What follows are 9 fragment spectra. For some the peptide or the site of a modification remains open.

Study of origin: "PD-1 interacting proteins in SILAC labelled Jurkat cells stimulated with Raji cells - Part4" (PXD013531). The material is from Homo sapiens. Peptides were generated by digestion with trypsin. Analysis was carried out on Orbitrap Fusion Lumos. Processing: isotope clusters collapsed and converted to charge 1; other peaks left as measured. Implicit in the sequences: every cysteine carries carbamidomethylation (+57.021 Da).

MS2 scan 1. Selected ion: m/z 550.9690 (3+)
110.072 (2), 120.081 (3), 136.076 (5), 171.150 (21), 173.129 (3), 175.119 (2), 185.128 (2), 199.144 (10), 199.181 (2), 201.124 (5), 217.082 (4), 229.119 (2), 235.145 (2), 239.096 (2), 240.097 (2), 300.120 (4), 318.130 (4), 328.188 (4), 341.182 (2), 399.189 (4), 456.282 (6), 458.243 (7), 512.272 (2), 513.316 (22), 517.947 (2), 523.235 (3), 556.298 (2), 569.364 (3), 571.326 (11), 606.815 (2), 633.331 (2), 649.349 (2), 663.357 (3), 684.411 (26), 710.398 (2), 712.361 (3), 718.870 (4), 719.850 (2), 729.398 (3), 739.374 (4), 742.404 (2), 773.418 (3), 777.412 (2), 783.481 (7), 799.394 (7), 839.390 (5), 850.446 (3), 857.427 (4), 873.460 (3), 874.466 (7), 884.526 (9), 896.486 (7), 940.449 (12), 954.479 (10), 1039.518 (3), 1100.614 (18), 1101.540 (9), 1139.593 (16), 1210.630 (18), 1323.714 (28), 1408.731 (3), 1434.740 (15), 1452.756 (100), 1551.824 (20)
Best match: no peptide assigned

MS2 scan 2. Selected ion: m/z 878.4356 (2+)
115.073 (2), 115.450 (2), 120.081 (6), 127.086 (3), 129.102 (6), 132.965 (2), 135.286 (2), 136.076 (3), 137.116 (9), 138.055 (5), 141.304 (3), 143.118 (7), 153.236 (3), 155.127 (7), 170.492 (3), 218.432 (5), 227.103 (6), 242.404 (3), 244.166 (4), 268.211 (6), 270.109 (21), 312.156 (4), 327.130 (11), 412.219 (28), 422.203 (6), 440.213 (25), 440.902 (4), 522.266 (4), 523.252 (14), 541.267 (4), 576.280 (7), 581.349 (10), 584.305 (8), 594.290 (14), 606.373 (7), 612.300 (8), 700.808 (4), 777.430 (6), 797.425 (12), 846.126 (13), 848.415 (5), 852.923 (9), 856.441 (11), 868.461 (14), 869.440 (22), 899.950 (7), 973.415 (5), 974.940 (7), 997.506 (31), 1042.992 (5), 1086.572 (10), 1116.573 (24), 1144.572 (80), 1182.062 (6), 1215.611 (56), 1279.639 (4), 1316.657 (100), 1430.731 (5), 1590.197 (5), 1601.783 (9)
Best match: GPDGLTAFEATDNQAIK(+8.01) (99%)
Chemical formula: C69[13C]6H118N18[15N]2O28
Bonds covered: 12 of 16
Labelled peaks: {"120.081": "immonium F", "127.086": "a2+", "137.116": "y1-H2O+", "155.127": "y1+", "268.211": "y2+", "270.109": "b3+", "327.130": "b4+", "412.219": "a5+", "422.203": "b5-H2O+", "440.213": "b5+", "523.252": "b6-H2O+", "541.267": "b6+", "581.349": "y5+", "584.305": "a7+", "594.290": "b7-H2O+", "612.300": "b7+", "797.425": "y7+", "868.461": "y8+", "997.506": "y9+", "1144.572": "y10+", "1215.611": "y11+", "1316.657": "y12+", "1601.783": "y15+"}

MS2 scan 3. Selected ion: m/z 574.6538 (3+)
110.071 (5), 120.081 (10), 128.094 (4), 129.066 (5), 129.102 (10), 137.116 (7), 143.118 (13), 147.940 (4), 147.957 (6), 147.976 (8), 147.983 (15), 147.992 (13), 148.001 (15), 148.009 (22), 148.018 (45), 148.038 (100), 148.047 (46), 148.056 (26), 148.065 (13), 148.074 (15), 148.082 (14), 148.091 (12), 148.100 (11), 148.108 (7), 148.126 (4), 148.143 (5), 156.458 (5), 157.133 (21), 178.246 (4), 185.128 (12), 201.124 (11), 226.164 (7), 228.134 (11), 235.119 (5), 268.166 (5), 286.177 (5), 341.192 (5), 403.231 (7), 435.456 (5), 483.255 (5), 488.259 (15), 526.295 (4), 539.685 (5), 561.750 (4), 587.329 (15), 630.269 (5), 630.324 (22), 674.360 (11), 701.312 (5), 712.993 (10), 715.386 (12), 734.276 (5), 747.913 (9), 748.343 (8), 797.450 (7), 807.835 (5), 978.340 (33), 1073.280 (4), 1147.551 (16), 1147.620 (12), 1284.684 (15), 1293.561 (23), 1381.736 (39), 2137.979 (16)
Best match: GAVLPHFNVLFDGLSK(+8.01) (70%)
Labelled peaks: {"110.071": "immonium H", "120.081": "immonium F", "129.066": "b2+", "137.116": "y1-H2O+", "228.134": "b3+", "674.360": "y6+", "747.913": "y13++", "797.450": "y14++", "1147.620": "y10+", "1284.684": "y11+", "1381.736": "y12+"}

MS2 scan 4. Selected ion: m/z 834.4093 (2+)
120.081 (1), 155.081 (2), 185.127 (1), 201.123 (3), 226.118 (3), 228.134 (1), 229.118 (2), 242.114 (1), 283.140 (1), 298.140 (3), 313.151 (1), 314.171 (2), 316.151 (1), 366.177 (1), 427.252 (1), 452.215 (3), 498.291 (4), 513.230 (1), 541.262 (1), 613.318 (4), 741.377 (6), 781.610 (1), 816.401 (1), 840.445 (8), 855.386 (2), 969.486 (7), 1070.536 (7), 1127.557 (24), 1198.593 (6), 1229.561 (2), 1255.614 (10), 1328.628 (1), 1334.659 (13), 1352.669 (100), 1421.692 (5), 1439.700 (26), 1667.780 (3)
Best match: EVSPGAGTEVQDALER(+10.01) (99%)
Chemical formula: C62[13C]6H112N16[15N]4O28
Bonds covered: 14 of 15
Labelled peaks: {"155.081": "int(PG)", "185.127": "y1+", "201.123": "a2+", "226.118": "int(PGA)", "228.134": "int(VQ)", "229.118": "b2+", "242.114": "int(SPG)", "283.140": "int(PGAG)", "298.140": "b3-H2O+", "313.151": "int(SPGA)", "314.171": "y2+", "316.151": "b3+", "427.252": "y3+", "452.215": "b5-H2O+", "498.291": "y4+", "513.230": "int(PGAGTE)", "541.262": "b6+", "613.318": "y5+", "741.377": "y6+", "840.445": "y7+", "969.486": "y8+", "1070.536": "y9+", "1127.557": "y10+", "1198.593": "y11+", "1255.614": "y12+", "1334.659": "y13-H2O+", "1352.669": "y13+", "1421.692": "y14-H2O+", "1439.700": "y14+"}

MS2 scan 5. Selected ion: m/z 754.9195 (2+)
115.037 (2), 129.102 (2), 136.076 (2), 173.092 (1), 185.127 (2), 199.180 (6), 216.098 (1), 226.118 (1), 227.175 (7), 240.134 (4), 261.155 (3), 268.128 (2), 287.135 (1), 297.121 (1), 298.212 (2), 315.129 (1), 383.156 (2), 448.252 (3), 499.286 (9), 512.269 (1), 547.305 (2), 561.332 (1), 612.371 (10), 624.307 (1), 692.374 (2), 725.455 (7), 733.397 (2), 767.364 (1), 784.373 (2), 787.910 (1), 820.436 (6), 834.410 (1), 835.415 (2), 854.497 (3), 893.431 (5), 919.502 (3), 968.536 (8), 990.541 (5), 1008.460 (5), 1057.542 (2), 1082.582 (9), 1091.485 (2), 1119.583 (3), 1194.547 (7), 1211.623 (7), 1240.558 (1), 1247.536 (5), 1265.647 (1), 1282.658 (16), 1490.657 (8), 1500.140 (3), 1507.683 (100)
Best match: LLAENNEIISNIR(+10.01) (99%)
Chemical formula: C58[13C]6H111N15[15N]4O22
Bonds covered: 10 of 12
Labelled peaks: {"185.127": "y1+", "199.180": "a2+", "227.175": "b2+", "297.121": "int(AEN-H2O)", "298.212": "b3+", "315.129": "int(AEN)", "499.286": "y4+", "612.371": "y5+", "725.455": "y6+", "767.364": "b7-NH3+", "854.497": "y7+", "968.536": "y8+", "1082.582": "y9+", "1211.623": "b11+", "1265.647": "y11-NH3+", "1282.658": "y11+"}

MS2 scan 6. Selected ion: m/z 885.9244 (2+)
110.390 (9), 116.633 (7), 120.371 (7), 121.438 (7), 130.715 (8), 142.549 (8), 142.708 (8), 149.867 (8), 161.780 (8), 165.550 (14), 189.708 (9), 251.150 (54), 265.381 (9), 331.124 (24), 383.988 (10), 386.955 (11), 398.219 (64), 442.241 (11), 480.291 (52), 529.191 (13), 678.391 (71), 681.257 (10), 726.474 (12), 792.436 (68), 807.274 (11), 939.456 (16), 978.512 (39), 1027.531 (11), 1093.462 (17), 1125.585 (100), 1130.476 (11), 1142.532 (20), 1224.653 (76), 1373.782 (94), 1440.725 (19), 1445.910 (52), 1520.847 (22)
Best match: TDNSEVFWNPTPDIK(+8.01) (99%)
Chemical formula: C73[13C]6H115N17[15N]2O27
Bonds covered: 7 of 14
Labelled peaks: {"331.124": "b3+", "480.291": "y4+", "529.191": "b5-H2O+", "678.391": "y6+", "792.436": "y7+", "978.512": "y8+", "1093.462": "b9+", "1125.585": "y9+", "1224.653": "y10+", "1440.725": "y12+"}

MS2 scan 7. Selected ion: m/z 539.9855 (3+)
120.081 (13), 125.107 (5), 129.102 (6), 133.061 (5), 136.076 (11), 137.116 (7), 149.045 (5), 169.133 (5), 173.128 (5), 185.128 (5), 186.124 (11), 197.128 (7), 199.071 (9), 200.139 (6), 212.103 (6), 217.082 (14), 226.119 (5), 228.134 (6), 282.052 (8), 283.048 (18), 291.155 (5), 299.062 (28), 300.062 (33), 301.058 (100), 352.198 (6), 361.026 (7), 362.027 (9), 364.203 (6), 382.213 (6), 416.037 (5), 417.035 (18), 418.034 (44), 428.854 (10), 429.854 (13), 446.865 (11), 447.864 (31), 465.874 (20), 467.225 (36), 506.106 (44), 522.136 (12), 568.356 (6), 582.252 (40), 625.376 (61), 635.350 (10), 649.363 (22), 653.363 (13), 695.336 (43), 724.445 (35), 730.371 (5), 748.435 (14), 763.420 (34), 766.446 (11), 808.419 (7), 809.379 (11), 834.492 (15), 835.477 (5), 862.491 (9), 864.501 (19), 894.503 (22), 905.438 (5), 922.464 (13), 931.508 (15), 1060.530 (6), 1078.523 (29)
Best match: ITHLSTLQVGSLNVK(+8.01) (90%)
Chemical formula: C65[13C]6H124N18[15N]2O22
Bonds covered: 6 of 14
Labelled peaks: {"137.116": "y1-H2O+", "197.128": "b2-H2O+", "352.198": "b3+", "568.356": "y5+", "625.376": "y6+", "635.350": "b6-H2O+", "653.363": "b6+", "724.445": "y7+", "748.435": "b7-H2O+", "766.446": "b7+", "834.492": "y8-H2O+", "835.477": "y8-NH3+", "894.503": "b8+"}

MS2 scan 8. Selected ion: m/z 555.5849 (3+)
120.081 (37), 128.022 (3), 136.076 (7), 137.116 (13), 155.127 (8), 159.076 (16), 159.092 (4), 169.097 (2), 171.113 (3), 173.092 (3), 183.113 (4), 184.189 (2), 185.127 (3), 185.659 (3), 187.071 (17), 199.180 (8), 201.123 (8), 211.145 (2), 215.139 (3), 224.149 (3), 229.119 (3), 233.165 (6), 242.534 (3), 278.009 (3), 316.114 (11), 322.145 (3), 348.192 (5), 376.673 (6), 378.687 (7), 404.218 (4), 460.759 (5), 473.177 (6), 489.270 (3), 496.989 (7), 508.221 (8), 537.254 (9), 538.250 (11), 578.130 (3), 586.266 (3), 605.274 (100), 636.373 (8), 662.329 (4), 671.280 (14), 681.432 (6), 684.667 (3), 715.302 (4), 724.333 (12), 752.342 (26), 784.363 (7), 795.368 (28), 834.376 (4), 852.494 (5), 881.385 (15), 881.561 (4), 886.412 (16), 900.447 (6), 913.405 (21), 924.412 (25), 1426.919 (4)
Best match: TPHGDYIEFPCYR(+10.01) (99%)
Chemical formula: C69[13C]6H103N15[15N]4O22S
Bonds covered: 7 of 12
Labelled peaks: {"120.081": "immonium F", "136.076": "immonium Y", "171.113": "a2+", "185.127": "y1+", "348.192": "y2+", "376.673": "y5++", "473.177": "int(HGDY)", "508.221": "b5+", "605.274": "y4+", "671.280": "b6+", "752.342": "y5+", "784.363": "b7+", "881.385": "y6+", "913.405": "b8+"}

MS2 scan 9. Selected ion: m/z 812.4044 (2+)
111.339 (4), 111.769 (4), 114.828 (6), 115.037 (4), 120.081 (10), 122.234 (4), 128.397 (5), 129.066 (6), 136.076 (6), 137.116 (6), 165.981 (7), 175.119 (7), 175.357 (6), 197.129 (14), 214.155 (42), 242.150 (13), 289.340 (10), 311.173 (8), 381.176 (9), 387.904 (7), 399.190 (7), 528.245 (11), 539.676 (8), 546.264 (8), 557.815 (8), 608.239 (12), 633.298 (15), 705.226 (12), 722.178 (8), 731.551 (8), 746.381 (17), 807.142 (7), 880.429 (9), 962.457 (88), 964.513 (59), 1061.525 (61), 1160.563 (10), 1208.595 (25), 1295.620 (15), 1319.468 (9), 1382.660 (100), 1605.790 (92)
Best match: QISSFVSEISDEFK(+8.01) (99%)
Chemical formula: C66[13C]6H110N14[15N]2O26
Bonds covered: 8 of 13
Labelled peaks: {"120.081": "immonium F", "137.116": "y1-H2O+", "214.155": "a2+", "242.150": "b2+", "311.173": "b3-H2O+", "399.190": "b4-NH3+", "546.264": "y4+", "633.298": "y5+", "746.381": "y6+", "962.457": "y8+", "1061.525": "y9+", "1208.595": "y10+", "1295.620": "y11+", "1382.660": "y12+"}